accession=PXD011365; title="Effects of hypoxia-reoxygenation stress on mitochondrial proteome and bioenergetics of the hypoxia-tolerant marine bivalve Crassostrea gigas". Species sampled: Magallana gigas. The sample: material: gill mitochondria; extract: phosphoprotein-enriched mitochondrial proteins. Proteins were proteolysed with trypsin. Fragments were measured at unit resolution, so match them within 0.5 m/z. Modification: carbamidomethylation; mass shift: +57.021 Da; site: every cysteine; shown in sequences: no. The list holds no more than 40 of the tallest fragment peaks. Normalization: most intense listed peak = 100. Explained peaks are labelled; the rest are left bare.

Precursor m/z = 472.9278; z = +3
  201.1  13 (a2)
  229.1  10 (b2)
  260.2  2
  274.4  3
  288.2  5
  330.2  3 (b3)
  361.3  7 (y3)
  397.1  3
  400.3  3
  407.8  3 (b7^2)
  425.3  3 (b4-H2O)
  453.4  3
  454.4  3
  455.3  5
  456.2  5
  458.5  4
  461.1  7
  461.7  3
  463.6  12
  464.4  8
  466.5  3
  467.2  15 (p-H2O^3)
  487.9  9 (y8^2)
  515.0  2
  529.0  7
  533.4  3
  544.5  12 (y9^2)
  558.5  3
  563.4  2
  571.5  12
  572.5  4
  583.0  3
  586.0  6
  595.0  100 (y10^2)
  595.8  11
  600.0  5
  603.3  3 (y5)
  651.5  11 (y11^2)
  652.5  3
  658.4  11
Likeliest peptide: DITLNKEELSVR [0.99]
Formula: C60H105N17O22
Calculated mass: 1415.7620 Da
Mass error: -0.3 ppm
Cleavages seen: 6 of 11